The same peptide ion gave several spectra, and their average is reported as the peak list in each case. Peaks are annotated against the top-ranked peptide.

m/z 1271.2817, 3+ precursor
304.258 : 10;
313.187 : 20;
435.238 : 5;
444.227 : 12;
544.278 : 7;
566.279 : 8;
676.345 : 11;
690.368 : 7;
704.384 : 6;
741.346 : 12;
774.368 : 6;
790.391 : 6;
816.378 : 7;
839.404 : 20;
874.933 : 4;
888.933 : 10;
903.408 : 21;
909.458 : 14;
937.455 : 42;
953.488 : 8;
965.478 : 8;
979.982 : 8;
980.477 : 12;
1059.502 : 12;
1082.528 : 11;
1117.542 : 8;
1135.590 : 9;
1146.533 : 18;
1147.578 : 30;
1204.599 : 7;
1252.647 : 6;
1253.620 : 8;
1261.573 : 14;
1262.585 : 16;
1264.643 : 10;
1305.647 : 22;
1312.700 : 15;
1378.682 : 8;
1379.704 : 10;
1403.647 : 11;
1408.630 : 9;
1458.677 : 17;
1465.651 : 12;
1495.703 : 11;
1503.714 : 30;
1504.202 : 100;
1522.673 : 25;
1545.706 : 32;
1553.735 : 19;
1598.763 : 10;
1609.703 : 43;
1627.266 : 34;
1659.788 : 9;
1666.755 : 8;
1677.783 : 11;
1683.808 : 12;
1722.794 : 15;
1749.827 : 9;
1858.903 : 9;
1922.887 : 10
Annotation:
435.238 y3
566.279 y4
676.345 b6
790.391 b8
816.378 y6
839.404 b16 2+
888.933 b17 2+
903.408 y7
909.458 a9
937.455 b9
979.982 b19-H2O 2+
980.477 b19-NH3 2+
1059.502 y9
1082.528 y10-CH4SO
1146.533 y10
1147.578 b11
1204.599 b12
1261.573 y11
1262.585 y11 13C
1305.647 b13
1408.630 y12
1458.677 y14-CH4SO
1465.651 y13
1522.673 y14
1545.706 y15-CH4SO
1609.703 y15
1659.788 b16-H2O
1677.783 b16
1722.794 y16
1858.903 y18-CH4SO
1922.887 y18
Hits:
1. GRYEGIGGFPIGTQEDVLSLISGGFDSGVSSYMLM(+15.99)R (confidence 0.90)
2. GRYEGIGGFPIGTQEDVLSLISGGFDSGVSSYM(+15.99)LMR (confidence 0.10)
Monoisotopic mass: 3810.8233 Da; Organism: Escherichia coli; Stretches of unproven order: G1-I6, P10-I11, Q14-D16, S19-L20, G28-V29, S31-Y32, L34-R36

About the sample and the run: The sample was taken from Escherichia coli. Frag. method: HCD.